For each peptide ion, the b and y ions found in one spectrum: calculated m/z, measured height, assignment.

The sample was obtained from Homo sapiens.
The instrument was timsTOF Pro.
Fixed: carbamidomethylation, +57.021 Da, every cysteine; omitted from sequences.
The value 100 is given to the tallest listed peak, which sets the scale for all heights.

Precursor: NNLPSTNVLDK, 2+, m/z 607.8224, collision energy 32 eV
342.177|39 b_3
375.224|59 y_3
474.292|43 y_4
588.335|48 y_5
689.383|42 y_6
776.415|47 y_7
873.468|100 y_8
986.552|31 y_9

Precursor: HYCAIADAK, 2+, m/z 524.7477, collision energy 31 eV
301.130|61 b_2
461.160|40 b_3
517.298|100 y_5
532.197|59 b_4
588.335|26 y_6
645.281|65 b_5
748.366|59 y_7
831.345|29 b_7
902.383|71 b_8
911.429|25 y_8

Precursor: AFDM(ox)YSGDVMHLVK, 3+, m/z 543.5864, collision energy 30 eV
246.181|66 y_2
334.140|100 b_3
359.265|71 y_3
481.175|48 b_4
496.324|56 y_4
574.792|47 y_10++
627.365|26 y_5
648.310|80 y_11++
705.823|15 y_12++
726.433|45 y_6
731.271|51 b_6
841.460|5 y_7
898.482|31 y_8
985.514|52 y_9
1148.577|33 y_10